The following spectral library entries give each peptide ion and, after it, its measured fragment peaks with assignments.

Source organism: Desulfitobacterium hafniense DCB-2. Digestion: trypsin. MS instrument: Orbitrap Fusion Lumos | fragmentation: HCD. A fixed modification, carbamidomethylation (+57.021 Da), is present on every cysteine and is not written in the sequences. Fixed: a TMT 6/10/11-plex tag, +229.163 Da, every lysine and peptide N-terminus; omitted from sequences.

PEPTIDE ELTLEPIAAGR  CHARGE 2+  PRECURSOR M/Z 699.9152
102.055	3 = immonium E
110.072	4
112.087	4 = immonium R-NH3
115.087	4
116.071	4
158.093	14 = y1-NH3
167.082	2
172.109	5
173.093	2
173.150	4
175.120	28 = y1
176.160	3
178.249	3
178.255	5
183.150	21 = internal-PI-CO
186.154	5
187.145	3 = internal-LT-CO
188.160	6
197.129	2 = internal-LT-H2O
198.088	2
211.145	12 = internal-PI
215.115	12 = y2-NH3
215.140	7 = internal-LT
224.104	2
230.171	49 = cleaved tag
232.141	7 = y2
243.135	5 = internal-LE
282.183	21 = internal-PIA
286.152	9 = y3-NH3
294.183	4
303.179	7 = y3
310.214	3
325.225	2
326.173	2 = internal-TLE-H2O
331.220	28 = a1
334.715	3
340.188	4 = internal-LEP
344.183	4 = internal-TLE
353.220	8 = internal-PIAA
357.190	6 = y4-NH3
359.215	51 = b1
370.153	3
374.217	9 = y4
376.278	6
393.215	4
408.241	3
410.242	2 = internal-PIAAG
411.226	2 = internal-EPIA
427.269	3
444.305	9 = a2
456.768	3
471.201	3
472.300	26 = b2
473.331	19
524.228	4
524.321	5
529.322	8
542.238	3
545.353	7 = a3
555.337	11 = b3-H2O
566.343	2
567.328	12 = y6-NH3
573.348	46 = b3
584.354	79 = y6
642.406	3
655.323	3
658.437	6 = a4
667.893	3
668.422	8 = b4-H2O
677.902	4
686.432	36 = b4
690.909	6 = parent-H2O++
695.386	2 = y7-H2O
713.397	12 = y7
787.480	13 = a5
797.465	3 = b5-H2O
815.475	100 = b5
826.482	16 = y8
883.505	3
909.519	2 = y9-H2O
912.528	9 = b6
927.530	26 = y9
997.615	3 = a7
1022.602	2 = y10-H2O
1025.613	7 = b7
1040.614	37 = y10
1096.651	5 = b8
1151.646	3
1167.687	2 = b9
1169.657	16
1176.646	2
1180.656	2
1197.667	3
1199.679	3
1223.672	7
1226.680	6
1240.694	37
1241.694	47
1243.704	39
1244.702	40
Assignment confidence: near certain

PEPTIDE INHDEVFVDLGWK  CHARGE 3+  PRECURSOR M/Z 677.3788
110.072	9 = immonium H
120.081	9 = immonium F
159.092	4 = immonium W
178.251	1
183.114	2
201.124	4 = internal-EV-CO
219.150	6 = internal-VF-CO
229.119	2 = internal-EV
230.171	15 = cleaved tag
245.078	4 = internal-DE
247.145	3 = internal-VF
253.094	2 = internal-HD
273.169	1 = y2-NH3++
283.686	8
289.170	2 = b3-NH3++
297.683	12 = b3++
310.691	1
315.261	2 = a1
319.205	9
341.200	1
343.256	4 = b1
344.147	2 = internal-DEV
346.192	1 = b4-H2O++
346.684	5 = b4-NH3++
355.197	66 = b4++
360.283	1
362.173	4 = internal-FVD
376.278	27 = y1
405.721	17
410.714	2 = b5-H2O++
411.206	4 = b5-NH3++
419.218	1
419.719	100 = b5++
429.305	1 = a2
446.251	6
455.256	18
457.300	21 = b2
460.248	3 = b6-H2O++
460.743	2 = b6-NH3++
469.253	35 = b6++
528.791	3
542.788	5 = b7++
562.359	19 = y2
566.365	4 = a3
594.360	9 = b3
619.380	45 = y3
649.836	4 = b9++
709.387	13 = b4
732.465	17 = y4
810.435	4 = a5
838.431	17 = b5
847.492	20 = y5
909.504	4 = a6
937.499	9 = b6
946.561	8 = y6
1056.573	1 = a7
1084.568	3 = b7
1093.630	4 = y7
1298.664	2 = b9
Assignment confidence: near certain

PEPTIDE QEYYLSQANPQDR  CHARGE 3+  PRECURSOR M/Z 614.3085
101.071	5 = immonium Q
102.055	3 = immonium E
105.066	3
110.072	7
112.087	3 = immonium R-NH3
115.087	4
119.050	4
120.081	3
136.076	100 = immonium Y
158.093	8 = y1-NH3
159.092	13
167.082	3
175.120	42 = y1
178.253	13
181.061	3
188.160	3
195.077	4
212.104	4 = internal-NP
216.099	11 = internal-SQ
226.119	10 = internal-PQ
230.171	34 = cleaved tag
233.129	7
249.053	13
258.133	7 = y4++
273.213	3
290.147	5 = y2
298.128	3
305.161	4
311.675	4
322.188	35
329.240	7
330.235	5 = a1
341.147	6 = internal-PQD
358.230	15 = b1
359.214	3
360.200	3
376.277	10
378.189	5
384.153	4
401.180	5 = y3-NH3
410.188	6
418.206	4 = y3
433.299	17
443.283	19
459.278	10 = a2
487.273	63 = b2
489.243	3
498.232	13 = y4-NH3
507.869	3
515.259	47 = y4
517.201	3
543.337	4
549.778	5
550.884	4
572.326	3
578.352	7
582.808	17
593.330	14
606.348	12
612.276	8 = y5-NH3
618.285	3
622.342	19 = a3
628.366	3
629.302	23 = y5
650.337	86 = b3
675.368	4
686.370	4
689.323	10
692.395	6
700.339	31 = y6
700.596	8
716.287	4
720.390	19
731.417	7
743.298	7
755.370	6
761.299	5
766.974	10
779.410	5
785.405	18 = a4
804.350	4
811.372	8 = y7-NH3
813.400	70 = b4
817.308	11
828.398	9 = y7
831.305	7
843.424	13
844.427	14
861.372	14
898.405	4 = y8-NH3
899.486	4
910.347	4
915.430	25 = y8
926.485	12 = b5
995.505	6 = b6-H2O
1007.482	3
1013.518	7 = b6
1024.433	5
1028.512	5 = y9
1121.488	3
Assignment confidence: near certain